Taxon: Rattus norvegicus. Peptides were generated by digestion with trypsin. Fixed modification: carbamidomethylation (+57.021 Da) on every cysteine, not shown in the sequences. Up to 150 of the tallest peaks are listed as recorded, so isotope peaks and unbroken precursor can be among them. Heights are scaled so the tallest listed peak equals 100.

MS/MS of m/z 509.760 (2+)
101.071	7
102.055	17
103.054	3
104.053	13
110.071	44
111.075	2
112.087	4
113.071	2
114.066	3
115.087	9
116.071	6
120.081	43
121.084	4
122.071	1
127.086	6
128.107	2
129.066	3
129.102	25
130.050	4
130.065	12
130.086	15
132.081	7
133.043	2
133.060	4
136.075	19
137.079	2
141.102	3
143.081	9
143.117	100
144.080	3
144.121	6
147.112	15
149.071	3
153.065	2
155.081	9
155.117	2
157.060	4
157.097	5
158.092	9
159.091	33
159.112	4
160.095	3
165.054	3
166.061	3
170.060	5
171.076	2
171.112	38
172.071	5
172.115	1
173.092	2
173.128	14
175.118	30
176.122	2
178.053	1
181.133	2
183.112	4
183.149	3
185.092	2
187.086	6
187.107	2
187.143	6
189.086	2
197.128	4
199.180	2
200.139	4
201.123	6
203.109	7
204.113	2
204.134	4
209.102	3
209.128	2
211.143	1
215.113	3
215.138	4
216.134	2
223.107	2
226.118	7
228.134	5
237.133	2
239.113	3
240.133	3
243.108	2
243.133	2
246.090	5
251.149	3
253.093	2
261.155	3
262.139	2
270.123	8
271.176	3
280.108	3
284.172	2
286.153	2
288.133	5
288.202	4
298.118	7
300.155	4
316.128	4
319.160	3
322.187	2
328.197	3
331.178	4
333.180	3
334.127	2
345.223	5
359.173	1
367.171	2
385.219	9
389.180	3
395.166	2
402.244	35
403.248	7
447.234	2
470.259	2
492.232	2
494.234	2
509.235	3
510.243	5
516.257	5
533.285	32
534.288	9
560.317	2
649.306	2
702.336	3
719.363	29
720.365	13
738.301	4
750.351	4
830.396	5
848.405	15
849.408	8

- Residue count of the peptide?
  9 residues.

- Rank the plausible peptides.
  1. GLEWMGGIR - 0.99

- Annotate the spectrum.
  y1 = 175.118 | y2 = 288.202 | y3 = 345.223 | y4 = 402.244 | y5 = 533.285 | y6 = 719.363 | y7 = 848.405 | b2 = 171.112 | b3 = 300.155 | y1-NH3 = 158.092 | y2-NH3 = 271.176 | y3-NH3 = 328.197 | y4-NH3 = 385.219 | y5-NH3 = 516.257 | y6-NH3 = 702.336 | y7-H2O = 830.396 | a2 = 143.117 | internal LE-CO = 215.138 | internal GGI = 228.134 | internal LE = 243.133 | internal MGG = 246.090 | internal EW-CO = 288.133 | internal EW-H2O = 298.118 | internal EW = 316.128 | internal MGGI = 359.173 | imm. E = 102.055 | imm. M = 104.053 | imm. R-NH3 = 112.087 | imm. W = 159.091 | a2 M+1 = 144.121 | imm. W M+1 = 160.095 | b2 M+1 = 172.115 | y1 M+1 = 176.122 | y4 M+1 = 403.248 | y5 M+1 = 534.288 | y6 M+1 = 720.365 | y7 M+1 = 849.408

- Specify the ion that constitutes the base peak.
  That peak, m/z 143.117, is a2: the first 2 residues (GL), charge 1+, minus CO.

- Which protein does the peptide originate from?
  Ig-like domain-containing protein (A0ABK0LGC5), residues 44 to 52.

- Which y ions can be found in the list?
  y1, y2, y3, y4, y5, y6 and y7.

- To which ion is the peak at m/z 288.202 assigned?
  At m/z 288.202: y2, corresponding to the last 2 residues (IR), charge 1+.